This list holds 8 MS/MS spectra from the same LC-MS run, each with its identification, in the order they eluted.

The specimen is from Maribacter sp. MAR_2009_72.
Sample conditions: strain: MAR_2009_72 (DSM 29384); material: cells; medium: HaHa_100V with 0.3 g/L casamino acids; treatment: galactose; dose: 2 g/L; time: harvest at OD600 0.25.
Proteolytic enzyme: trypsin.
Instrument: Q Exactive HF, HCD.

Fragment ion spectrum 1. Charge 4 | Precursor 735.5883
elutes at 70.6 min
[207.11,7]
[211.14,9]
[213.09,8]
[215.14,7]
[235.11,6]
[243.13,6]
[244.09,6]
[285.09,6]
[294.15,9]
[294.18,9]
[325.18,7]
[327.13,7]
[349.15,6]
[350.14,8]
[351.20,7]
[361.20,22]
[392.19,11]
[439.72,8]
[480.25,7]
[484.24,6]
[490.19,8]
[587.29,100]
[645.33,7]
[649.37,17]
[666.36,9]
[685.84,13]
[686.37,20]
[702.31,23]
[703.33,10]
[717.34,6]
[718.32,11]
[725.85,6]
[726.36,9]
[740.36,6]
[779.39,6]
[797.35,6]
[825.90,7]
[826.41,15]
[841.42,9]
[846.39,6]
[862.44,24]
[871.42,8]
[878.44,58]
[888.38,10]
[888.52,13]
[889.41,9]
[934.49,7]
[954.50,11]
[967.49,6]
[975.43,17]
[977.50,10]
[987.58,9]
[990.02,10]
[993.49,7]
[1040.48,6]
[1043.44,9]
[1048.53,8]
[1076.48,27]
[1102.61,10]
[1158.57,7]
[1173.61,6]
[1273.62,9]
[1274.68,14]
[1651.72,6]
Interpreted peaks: y(2) +WR at 361.20 | y(4) +PE at 587.29 | y(4)^2 at 294.15 | y(5) +D at 702.31 | y(7) +SW at 975.43 | y(8) +T at 1076.48 | b(4) at 349.15 | b(16) at 1651.72 | internal YGE at 350.14 | internal TSWD at 490.19
Potential peptides:
- GAYGEISEDGSHIAYTPITSWDPEWR via the M+2 peak 90%

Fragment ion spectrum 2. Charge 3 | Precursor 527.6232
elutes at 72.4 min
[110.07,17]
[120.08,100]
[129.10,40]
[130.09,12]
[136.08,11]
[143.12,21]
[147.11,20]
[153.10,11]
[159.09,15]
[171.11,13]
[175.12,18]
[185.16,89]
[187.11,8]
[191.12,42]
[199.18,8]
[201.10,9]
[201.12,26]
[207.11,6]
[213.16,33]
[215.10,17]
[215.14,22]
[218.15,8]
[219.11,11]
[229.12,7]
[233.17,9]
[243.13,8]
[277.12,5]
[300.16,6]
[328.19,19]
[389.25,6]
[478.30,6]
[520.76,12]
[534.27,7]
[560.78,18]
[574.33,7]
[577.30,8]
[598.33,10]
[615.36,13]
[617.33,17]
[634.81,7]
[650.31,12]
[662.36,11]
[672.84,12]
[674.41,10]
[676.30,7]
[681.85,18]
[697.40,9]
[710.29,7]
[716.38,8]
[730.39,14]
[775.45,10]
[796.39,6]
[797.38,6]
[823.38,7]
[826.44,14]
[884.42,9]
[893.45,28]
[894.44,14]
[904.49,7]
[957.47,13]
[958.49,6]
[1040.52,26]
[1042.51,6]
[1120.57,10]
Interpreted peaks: y(1) +K at 147.11 | y(2) +A at 218.15 | y(4) +FL at 478.30 | y(5) +H at 615.36 | y(6) +D at 730.39 | y(7) +Y at 893.45 | y(8) +F at 1040.52 | y(8)^2 at 520.76 | y(9)^2 +I at 577.30 | y(10)^2 +D at 634.81 | b(2) +VI at 213.16 | b(11)^2 at 681.85 | y(1)-18 at 129.10 | y(1)-17 at 130.09 | y(2)-17 at 201.12 | y(5)-17 at 598.33 | b(11)-18^2 at 672.84 | a(2) at 185.16 | internal VD-28 at 187.11 | internal VD at 215.10 | internal DI at 229.12 | internal IVD at 328.19 | immonium H at 110.07 | immonium F at 120.08 | immonium Y at 136.08
Potential peptides:
- VIVDIFYDHFLAK via the M+1 peak 99%

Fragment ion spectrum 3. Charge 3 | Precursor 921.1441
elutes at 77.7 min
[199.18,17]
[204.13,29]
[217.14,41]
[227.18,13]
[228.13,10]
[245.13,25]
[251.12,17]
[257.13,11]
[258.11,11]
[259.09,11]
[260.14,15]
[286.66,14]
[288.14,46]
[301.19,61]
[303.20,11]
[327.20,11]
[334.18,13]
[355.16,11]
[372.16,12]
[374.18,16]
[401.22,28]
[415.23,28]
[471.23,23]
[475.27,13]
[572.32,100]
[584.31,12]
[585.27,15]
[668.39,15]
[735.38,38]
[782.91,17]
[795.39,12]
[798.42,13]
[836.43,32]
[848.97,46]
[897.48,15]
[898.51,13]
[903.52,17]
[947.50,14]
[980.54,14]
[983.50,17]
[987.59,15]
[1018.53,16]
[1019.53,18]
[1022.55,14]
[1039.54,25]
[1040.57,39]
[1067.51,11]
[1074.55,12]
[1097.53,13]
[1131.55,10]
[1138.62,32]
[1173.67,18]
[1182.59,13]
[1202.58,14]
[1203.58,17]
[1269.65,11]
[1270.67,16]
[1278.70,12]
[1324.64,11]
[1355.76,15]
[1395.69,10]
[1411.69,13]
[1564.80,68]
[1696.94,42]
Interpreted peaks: y(2) +GK at 204.13 | y(3) +V at 303.20 | y(9) at 903.52 | y(10) +H at 1040.57 | y(13) +TTL at 1355.76 | y(16) +PMI at 1696.94 | y(16)^2 at 848.97 | y(17)^2 +V at 898.51 | b(2) +ML at 245.13 | b(3) +E at 374.18 | y(8)-17^2 at 415.23 | a(2) at 217.14 | internal GIY at 334.18
Potential peptides:
- MLEEEGIYVPMITTLHGTDITLVGK via the M+1 peak 90%

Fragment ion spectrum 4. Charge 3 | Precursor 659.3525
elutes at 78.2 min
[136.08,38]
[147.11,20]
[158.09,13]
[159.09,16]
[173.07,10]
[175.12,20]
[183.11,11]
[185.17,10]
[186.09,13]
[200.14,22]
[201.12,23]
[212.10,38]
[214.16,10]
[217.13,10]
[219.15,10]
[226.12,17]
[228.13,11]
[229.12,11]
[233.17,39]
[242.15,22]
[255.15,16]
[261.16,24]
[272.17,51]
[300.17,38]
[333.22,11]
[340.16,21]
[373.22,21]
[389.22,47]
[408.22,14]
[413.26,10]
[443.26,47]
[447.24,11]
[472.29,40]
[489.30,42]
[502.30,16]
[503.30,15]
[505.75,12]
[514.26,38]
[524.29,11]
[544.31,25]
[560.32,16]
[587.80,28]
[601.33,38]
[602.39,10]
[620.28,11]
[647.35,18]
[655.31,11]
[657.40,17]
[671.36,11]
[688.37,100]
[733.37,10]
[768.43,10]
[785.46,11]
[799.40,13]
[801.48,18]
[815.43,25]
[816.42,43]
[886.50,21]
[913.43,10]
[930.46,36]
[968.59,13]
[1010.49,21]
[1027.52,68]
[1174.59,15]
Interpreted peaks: y(1) +R at 175.12 | y(2) +P at 272.17 | y(3) +T at 373.22 | y(4) +V at 472.29 | y(5) +E at 601.33 | y(6) +S at 688.37 | y(7) +Q at 816.42 | y(8) +N at 930.46 | y(9) +P at 1027.52 | y(9)^2 at 514.26 | y(10) +F at 1174.59 | y(10)^2 at 587.80 | b(2) +FL at 261.16 | b(3) +Q at 389.22 | b(4) +I at 502.30 | y(1)-17 at 158.09 | y(2)-17 at 255.15 | y(4)-17^2 at 228.13 | y(7)-17 at 799.40 | y(8)-17 at 913.43 | y(9)-17 at 1010.49 | y(9)-17^2 at 505.75 | b(5)-17 at 671.36 | a(2) at 233.17 | internal VT-18 at 183.11 | internal VT at 201.12 | internal PN at 212.10 | internal LQ-28 at 214.16 | internal EV at 229.12 | internal LQ at 242.15 | internal IW at 300.17 | internal PNQ at 340.16 | internal IWI at 413.26 | internal WIF at 447.24 | internal IWIF at 560.32 | internal PNQSEV at 655.31 | immonium W at 159.09
Potential peptides:
- FLQIWIFPNQSEVTPR via the M+1 peak 99%

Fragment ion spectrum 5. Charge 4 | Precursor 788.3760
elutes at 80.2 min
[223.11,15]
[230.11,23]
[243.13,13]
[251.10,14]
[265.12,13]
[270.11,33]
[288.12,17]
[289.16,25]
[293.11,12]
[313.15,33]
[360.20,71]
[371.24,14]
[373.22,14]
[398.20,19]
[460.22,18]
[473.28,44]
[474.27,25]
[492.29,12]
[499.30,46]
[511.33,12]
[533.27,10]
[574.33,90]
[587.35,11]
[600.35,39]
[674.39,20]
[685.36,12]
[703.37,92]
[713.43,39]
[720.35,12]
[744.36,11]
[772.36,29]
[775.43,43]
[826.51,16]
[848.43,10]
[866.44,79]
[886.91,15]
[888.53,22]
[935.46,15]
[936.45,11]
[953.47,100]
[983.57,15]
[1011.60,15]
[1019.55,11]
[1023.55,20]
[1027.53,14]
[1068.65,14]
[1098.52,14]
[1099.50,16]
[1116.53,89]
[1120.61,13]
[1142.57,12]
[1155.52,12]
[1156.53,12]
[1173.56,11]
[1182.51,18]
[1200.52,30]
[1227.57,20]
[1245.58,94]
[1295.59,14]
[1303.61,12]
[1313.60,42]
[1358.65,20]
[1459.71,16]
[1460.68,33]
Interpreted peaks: y(2) +NR at 289.16 | y(3) +A at 360.20 | y(4) +L at 473.28 | y(5) +T at 574.33 | y(6) +E at 703.37 | y(7) +Y at 866.44 | y(8) +S at 953.47 | y(9) +Y at 1116.53 | y(10) +E at 1245.58 | y(11) +I at 1358.65 | y(12) +T at 1459.71 | b(3) +GTE at 288.12 | b(7) at 772.36 | b(11) at 1200.52 | b(12) +I at 1313.60 | y(6)-18 at 685.36 | y(7)-18 at 848.43 | y(8)-18 at 935.46 | y(9)-17 at 1099.50 | y(10)-18 at 1227.57 | b(3)-18 at 270.11 | b(11)-18 at 1182.51 | b(12)-18 at 1295.59 | b(16)-18^2 at 886.91 | internal YS-28 at 223.11 | internal TQ at 230.11 | internal IE at 243.13 | internal YS at 251.10 | internal EY-28 at 265.12 | internal EY at 293.11
Potential peptides:
- GTEVTFHPDDTIFTQTIEYSYETLANR via the M+2 peak 98%

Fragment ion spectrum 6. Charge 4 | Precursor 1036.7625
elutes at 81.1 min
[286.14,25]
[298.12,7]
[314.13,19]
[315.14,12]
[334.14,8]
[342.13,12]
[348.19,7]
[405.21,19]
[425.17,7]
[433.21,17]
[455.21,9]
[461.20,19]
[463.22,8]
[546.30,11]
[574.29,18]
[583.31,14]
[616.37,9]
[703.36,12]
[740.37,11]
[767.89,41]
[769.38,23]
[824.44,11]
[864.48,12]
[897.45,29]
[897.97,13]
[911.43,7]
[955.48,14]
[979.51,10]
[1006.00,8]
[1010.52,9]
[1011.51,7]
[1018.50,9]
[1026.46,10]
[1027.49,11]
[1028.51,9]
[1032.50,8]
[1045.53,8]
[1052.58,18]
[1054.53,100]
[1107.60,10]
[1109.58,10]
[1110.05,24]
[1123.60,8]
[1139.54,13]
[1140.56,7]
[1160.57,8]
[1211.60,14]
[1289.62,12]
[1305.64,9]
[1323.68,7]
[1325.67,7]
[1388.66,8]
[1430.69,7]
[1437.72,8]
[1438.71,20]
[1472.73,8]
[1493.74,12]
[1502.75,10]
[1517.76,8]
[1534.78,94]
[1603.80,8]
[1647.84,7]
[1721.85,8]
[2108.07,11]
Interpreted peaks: y(5) at 616.37 | y(7) +TF at 864.48 | y(8) +D at 979.51 | y(9) +K at 1107.60 | y(11) +SE at 1323.68 | y(12) +N at 1437.72 | y(13) +P at 1534.78 | y(13)^2 at 767.89 | y(14) +L at 1647.84 | y(14)^2 at 824.44 | y(15)^2 +F at 897.97 | y(16)^2 +D at 955.48 | y(17)^2 +T at 1006.00 | y(18) +P at 2108.07 | y(18)^2 at 1054.53 | y(18)^3 at 703.36 | y(20)^2 +WQ at 1211.60 | y(22)^2 +DI at 1325.67 | y(24)^2 +PE at 1438.71 | y(25)^2 +K at 1502.75 | y(33)^3 at 1305.64 | b(3) +VEG at 286.14 | b(4) +F at 433.21 | b(9) at 1026.46 | b(10) +I at 1139.54 | b(13) +KPE at 1493.74 | b(15) +DI at 1721.85 | b(17)^2 +WQ at 1018.50 | y(13)-17 at 1517.76 | y(18)-18^2 at 1045.53 | y(19)-17^2 at 1110.05 | a(4) at 405.21 | internal PTD at 314.13 | internal WQ at 315.14 | internal EGF at 334.14 | internal PED at 342.13 | internal SFL at 348.19 | internal PEDI at 455.21 | internal PTDF at 461.20 | internal DSFL at 463.22 | internal PTDFL at 574.29
Potential peptides:
- VEGFMDSFLIKPEDIWQPTDFLPNSEKDTFLQEVK via the M+1 peak 99%

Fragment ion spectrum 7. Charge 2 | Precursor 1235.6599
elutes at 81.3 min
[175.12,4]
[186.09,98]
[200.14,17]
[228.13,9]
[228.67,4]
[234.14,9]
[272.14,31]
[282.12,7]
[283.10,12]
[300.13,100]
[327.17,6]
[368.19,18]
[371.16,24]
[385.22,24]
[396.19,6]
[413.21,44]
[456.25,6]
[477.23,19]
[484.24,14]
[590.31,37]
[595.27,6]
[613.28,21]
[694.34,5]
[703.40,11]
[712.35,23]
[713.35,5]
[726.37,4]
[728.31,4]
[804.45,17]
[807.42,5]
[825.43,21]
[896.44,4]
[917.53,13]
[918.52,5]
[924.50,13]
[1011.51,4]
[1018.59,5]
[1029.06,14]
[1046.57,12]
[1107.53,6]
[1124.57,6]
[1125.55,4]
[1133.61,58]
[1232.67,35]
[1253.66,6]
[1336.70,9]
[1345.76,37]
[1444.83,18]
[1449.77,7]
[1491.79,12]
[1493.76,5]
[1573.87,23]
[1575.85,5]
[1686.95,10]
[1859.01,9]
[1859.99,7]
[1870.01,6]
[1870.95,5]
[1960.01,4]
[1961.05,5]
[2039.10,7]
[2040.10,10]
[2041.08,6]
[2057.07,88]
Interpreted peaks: y(2) +SK at 234.14 | y(4) +NE at 477.23 | y(5) +L at 590.31 | y(6) +I at 703.40 | y(7) +T at 804.45 | y(8) +L at 917.53 | y(9) +E at 1046.57 | y(10) +S at 1133.61 | y(11) +V at 1232.67 | y(12) +L at 1345.76 | y(13) +V at 1444.83 | y(14) +E at 1573.87 | y(15) +I at 1686.95 | y(17) +GN(deam) at 1859.01 | y(19)^2 +PT at 1029.06 | b(2) +NA at 186.09 | b(3) +N at 300.13 | b(4) +I at 413.21 | b(9) at 896.44 | y(19)-18 at 2039.10 | b(3)-18 at 282.12 | b(3)-17 at 283.10 | b(4)-17 at 396.19 | b(11)-17 at 1107.53 | a(3) at 272.14 | a(4) at 385.22 | internal NI-28 at 200.14 | internal NI at 228.13 | internal PTGN(deam) at 371.16 | internal PTGN(deam)I at 484.24 | internal PTGN(deam)IE at 613.28 | y(19)-18 13C at 2040.10
Potential peptides:
- NANIPTGN(deam)IEVLVSELTILNESK via the M+1 peak 90%

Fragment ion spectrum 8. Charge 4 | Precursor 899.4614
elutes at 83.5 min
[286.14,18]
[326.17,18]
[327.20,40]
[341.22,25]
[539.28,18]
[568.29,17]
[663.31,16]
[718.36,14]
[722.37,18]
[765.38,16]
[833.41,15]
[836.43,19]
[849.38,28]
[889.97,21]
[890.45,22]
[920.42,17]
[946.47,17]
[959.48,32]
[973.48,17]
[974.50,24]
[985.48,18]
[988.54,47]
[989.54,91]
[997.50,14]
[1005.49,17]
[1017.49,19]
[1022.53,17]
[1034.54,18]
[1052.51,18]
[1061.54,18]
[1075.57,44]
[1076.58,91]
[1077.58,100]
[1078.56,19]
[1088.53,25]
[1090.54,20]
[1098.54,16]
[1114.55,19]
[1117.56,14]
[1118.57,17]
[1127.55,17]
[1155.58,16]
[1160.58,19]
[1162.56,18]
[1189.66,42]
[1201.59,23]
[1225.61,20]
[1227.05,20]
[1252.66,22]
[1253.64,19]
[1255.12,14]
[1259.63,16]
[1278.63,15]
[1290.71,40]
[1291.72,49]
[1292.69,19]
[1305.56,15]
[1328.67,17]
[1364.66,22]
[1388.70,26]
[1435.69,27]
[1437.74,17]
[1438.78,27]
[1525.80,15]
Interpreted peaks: y(6) at 836.43 | y(7) +H at 973.48 | y(8) +D at 1088.53 | y(9) +I at 1201.59 | y(10) +Y at 1364.66 | y(11) +A at 1435.69 | y(11)^2 at 718.36 | y(17)^2 at 1098.54 | y(23)^3 at 959.48 | b(3) +VNI at 327.20 | b(21)^2 at 1253.64 | b(24)^3 +DHY at 974.50
Potential peptides:
- VNILYDPSHFVLQQLDYIAYIDHYHEFIK via the M+1 peak 85%